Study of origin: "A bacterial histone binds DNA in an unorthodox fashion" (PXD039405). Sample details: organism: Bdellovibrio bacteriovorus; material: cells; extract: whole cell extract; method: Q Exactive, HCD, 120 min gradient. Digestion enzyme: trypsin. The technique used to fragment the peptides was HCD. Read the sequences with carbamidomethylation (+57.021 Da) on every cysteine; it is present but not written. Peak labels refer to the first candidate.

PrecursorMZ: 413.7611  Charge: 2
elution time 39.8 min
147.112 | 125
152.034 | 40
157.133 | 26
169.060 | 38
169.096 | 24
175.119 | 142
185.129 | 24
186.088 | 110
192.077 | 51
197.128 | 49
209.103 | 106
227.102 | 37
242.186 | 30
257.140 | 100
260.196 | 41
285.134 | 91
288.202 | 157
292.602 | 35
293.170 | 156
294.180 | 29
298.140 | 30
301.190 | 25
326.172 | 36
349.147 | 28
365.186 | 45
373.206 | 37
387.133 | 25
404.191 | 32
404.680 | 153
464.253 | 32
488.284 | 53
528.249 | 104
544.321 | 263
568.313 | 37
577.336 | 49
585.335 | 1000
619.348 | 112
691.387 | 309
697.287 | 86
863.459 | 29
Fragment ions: 169.096 (internal PA); 175.119 (y1); 197.128 (b4-NH3^2+); 242.186 (b2); 288.202 (y2); 293.170 (y5^2+); 298.140 (internal PAE); 488.284 (y4); 568.313 (y5-NH3); 585.335 (y5)
Hits:
#1 LKPAEIR (prob. 0.80)
Measured neutral mass: 825.508 Da